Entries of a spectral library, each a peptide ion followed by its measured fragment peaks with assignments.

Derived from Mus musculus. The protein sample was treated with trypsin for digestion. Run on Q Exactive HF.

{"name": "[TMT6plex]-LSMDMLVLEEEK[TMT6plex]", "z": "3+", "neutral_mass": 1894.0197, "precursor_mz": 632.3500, "data": [[676.355, 100, "b4"], [807.396, 74, "b5"], [920.480, 45, "b6"], [376.276, 40, "y1"], [230.171, 34, "cleaved tag"], [505.319, 26, "y2"], [634.362, 25, "y3"], [763.405, 20, "y4"], [534.346, 14], [217.134, 13], [245.129, 13], [876.489, 12, "y5"], [892.485, 11, "a6"], [104.053, 10, "Imm-M"], [1019.549, 9, "b7"], [463.308, 8], [343.255, 8, "b1"], [215.139, 7, "LE-CO internal"], [779.401, 7, "a5"], [734.463, 6], [385.187, 6], [616.352, 6, "y3-H2O"], [102.056, 6, "Imm-E"], [745.393, 6, "y4-H2O"], [316.166, 5], [120.081, 5], [487.308, 5, "y2-H2O"], [430.287, 5, "b2"], [243.134, 5, "LE internal"], [675.353, 5], [185.165, 5, "LV-CO internal"], [241.082, 5, "EE-H2O internal"], [805.500, 5], [647.429, 4], [561.328, 4, "b3"], [806.394, 4], [213.160, 3, "LV internal"], [315.259, 3, "a1"], [175.119, 3], [471.315, 2], [110.072, 2], [975.560, 2, "y6"], [213.087, 2], [195.076, 2], [144.102, 2], [176.159, 2], [169.133, 2], [403.197, 2], [919.482, 2], [604.371, 2], [244.157, 2, "y2-H2O++"], [259.092, 2, "EE internal"], [667.399, 2], [323.713, 2], [614.438, 2], [197.128, 2], [302.562, 2], [136.075, 2], [173.149, 2], [301.139, 2], [231.097, 2, "EE-CO internal"], [375.273, 2], [258.144, 2], [229.167, 2]]}
Match probability: 0.99

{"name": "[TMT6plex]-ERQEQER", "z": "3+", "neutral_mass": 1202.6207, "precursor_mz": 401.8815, "data": [[175.119, 100, "y1"], [110.072, 77], [230.171, 52, "cleaved tag"], [244.202, 48], [112.088, 41, "Imm-R-NH3"], [102.056, 35, "Imm-E"], [289.163, 33], [158.093, 32, "y1-NH3"], [115.087, 27], [198.110, 23], [116.071, 22], [359.213, 21, "b1"], [304.162, 20, "y2"], [331.217, 20, "a1"], [432.220, 20, "y3"], [376.240, 19], [498.289, 19, "b2-NH3"], [386.713, 18, "b4++"], [561.264, 16, "y4"], [272.136, 16], [385.221, 16], [415.194, 16, "y3-NH3"], [101.072, 16, "Imm-Q"], [689.322, 16, "y5"], [157.109, 15, "y1-H2O"], [515.315, 15, "b2"], [501.276, 15], [120.081, 13], [113.071, 13], [275.985, 13], [470.293, 12], [372.714, 12], [270.143, 12], [395.224, 12], [258.143, 12], [100.113, 12], [525.261, 11], [226.119, 11], [450.742, 10, "b5++"], [672.298, 10, "y5-NH3"], [543.253, 10, "y4-H2O"], [257.975, 10], [524.262, 10], [241.082, 10], [473.294, 9], [258.161, 9, "b2++"], [240.098, 9], [358.229, 9], [209.165, 8], [140.082, 8], [626.346, 8, "b3-NH3"], [154.086, 8], [248.181, 8], [143.118, 8], [213.088, 8], [156.077, 8], [397.183, 8], [287.193, 7], [436.745, 7], [237.150, 7], [414.207, 6, "y3-H2O"], [247.197, 5], [199.108, 5], [136.076, 5]]}
Match probability: 0.98

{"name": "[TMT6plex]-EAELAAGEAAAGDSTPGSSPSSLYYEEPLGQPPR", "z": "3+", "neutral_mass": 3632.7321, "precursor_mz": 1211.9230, "data": [[743.415, 100, "b5"], [369.225, 88, "y3"], [764.443, 80, "y7"], [814.452, 70, "b6"], [672.377, 66, "b4"], [559.294, 58, "b3"], [1000.517, 55, "b8"], [871.473, 42, "b7"], [1071.555, 35, "b9"], [1142.592, 30, "b10"], [175.119, 28, "y1"], [352.198, 28, "y3-NH3"], [1185.591, 28, "y10"], [893.485, 28, "y8"], [407.729, 27], [955.578, 26], [436.241, 25], [1348.654, 25, "y11"], [187.072, 23, "GE internal"], [258.109, 22, "AGE internal"], [372.211, 21], [1022.528, 20, "y9"], [230.171, 20, "cleaved tag"], [500.761, 19], [329.146, 18, "AAGE internal"], [311.135, 17], [554.305, 16, "y5"], [254.114, 16, "EAA-H2O internal"], [359.213, 16, "b1"], [1213.627, 15, "b11"], [102.056, 15, "Imm-E"], [155.082, 15, "PG internal"], [1732.861, 14, "y15"], [430.250, 13, "b2"], [1385.674, 12, "b13"], [536.281, 11], [224.103, 11, "PGS-H2O internal"], [396.225, 10, "PLGQ internal"], [136.076, 10, "Imm-Y"], [972.523, 10, "a8"], [427.128, 10], [212.139, 10], [531.299, 9, "a3"], [143.082, 9, "AA internal"], [351.215, 9, "y3-H2O"], [185.093, 9, "SP internal"], [272.125, 9, "EAA internal"], [255.145, 9, "y2-NH3"], [490.319, 8], [242.114, 8, "PGS internal"], [644.380, 8, "a4"], [520.280, 8], [858.529, 8], [526.197, 7], [171.077, 7], [367.198, 7], [115.087, 7, "AA-CO internal"], [272.173, 7, "y2"], [301.152, 7], [715.421, 7, "a5"], [331.218, 6, "a1"], [445.140, 6], [695.336, 6], [309.192, 6]]}
Match probability: 0.99